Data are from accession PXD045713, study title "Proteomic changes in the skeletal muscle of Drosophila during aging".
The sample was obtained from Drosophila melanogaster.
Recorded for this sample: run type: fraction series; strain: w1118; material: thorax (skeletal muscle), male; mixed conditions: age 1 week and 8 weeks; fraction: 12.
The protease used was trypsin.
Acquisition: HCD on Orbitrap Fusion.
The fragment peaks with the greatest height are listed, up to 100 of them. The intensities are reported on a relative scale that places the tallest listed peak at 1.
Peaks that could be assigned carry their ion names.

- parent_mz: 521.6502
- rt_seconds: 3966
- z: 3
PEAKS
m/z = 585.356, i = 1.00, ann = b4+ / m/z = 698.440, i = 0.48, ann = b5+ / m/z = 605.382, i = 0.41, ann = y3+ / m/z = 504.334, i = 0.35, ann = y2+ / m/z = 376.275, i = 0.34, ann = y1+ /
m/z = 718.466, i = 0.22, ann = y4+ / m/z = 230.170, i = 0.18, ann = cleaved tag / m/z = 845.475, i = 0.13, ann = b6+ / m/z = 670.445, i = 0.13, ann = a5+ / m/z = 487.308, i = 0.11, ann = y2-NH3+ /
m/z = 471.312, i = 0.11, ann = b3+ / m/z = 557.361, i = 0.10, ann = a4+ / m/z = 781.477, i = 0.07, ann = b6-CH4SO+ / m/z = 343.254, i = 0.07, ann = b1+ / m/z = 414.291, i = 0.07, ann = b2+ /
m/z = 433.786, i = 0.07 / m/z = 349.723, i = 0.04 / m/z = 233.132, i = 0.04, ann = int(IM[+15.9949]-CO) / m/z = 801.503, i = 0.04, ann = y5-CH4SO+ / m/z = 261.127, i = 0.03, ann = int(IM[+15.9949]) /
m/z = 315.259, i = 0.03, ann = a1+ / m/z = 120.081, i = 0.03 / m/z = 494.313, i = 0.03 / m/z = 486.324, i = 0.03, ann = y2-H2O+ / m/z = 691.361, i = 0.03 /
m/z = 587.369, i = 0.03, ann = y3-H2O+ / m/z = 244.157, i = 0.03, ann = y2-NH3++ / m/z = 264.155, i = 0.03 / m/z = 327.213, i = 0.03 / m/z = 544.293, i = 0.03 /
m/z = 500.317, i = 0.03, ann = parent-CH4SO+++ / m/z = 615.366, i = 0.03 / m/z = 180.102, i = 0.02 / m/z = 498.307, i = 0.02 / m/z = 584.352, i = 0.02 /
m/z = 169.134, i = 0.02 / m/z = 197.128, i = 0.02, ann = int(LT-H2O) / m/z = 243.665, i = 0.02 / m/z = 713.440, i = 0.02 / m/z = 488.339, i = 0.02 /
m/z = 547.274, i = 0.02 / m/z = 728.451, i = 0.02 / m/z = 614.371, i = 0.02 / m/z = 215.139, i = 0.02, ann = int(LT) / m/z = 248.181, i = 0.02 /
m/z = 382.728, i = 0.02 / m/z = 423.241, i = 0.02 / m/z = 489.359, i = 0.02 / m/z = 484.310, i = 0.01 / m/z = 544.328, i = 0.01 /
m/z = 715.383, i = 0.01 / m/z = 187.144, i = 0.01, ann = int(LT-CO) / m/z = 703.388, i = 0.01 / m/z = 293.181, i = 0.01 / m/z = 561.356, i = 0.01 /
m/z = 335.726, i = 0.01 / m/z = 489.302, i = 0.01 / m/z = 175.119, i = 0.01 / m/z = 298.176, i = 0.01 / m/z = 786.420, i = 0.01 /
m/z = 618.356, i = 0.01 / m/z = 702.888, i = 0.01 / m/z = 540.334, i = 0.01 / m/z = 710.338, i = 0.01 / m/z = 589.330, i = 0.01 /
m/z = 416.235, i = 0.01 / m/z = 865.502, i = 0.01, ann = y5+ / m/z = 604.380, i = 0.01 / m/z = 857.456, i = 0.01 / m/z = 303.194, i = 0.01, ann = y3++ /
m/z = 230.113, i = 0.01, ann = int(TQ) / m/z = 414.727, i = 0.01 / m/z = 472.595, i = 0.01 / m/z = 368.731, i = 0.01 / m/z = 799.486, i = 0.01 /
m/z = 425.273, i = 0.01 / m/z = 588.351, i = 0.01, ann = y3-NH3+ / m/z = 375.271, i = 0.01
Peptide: [+229.1629]-IAGNIM[+15.9949]LTQK[+229.1629]
Chance of being right: 0.99
Modifications: a TMT 6/10/11-plex tag on the N-terminus, oxidation on M6 and a TMT 6/10/11-plex tag on K10
Formula: C63[13C]8H125N15[15N]2O19S
Cleavages seen: 9 of 9
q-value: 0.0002
Protein match: GEO07753p1 (Dmel\CG11151, Q9VY92)
Species: Drosophila melanogaster
Order taken from the database: none